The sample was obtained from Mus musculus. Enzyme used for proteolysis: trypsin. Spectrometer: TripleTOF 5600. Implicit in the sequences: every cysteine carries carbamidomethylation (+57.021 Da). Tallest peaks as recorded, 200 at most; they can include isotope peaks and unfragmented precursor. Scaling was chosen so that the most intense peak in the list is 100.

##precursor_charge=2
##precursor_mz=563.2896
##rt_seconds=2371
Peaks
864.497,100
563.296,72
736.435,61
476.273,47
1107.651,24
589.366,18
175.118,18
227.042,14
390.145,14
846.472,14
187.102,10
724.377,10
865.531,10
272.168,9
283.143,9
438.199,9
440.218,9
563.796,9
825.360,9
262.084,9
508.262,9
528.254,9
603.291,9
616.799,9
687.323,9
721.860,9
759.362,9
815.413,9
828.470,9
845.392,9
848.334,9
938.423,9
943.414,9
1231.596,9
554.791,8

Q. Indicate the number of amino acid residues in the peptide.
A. It has 9 residues.

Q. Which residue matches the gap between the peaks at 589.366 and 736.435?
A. The gap amounts to 147.069; the matching residue is phenylalanine (F) at residue mass 147.068.

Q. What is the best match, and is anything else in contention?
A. TCQFLSITR
Confidence in the match: 0.99

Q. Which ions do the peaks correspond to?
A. [(175.118, "y1"), (262.084, "b2"), (390.145, "b3"), (476.273, "y4"), (589.366, "y5"), (736.435, "y6"), (846.472, "y7-H2O"), (864.497, "y7")]

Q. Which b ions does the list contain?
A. b2 and b3.

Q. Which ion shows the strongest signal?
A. m/z 864.497 corresponds to y7, i.e. the last 7 residues (QFLSITR), charge 1+.

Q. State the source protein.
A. Required for meiotic nuclear division protein 1 homolog (Rmnd1, Q8CI78), residues 390 to 398.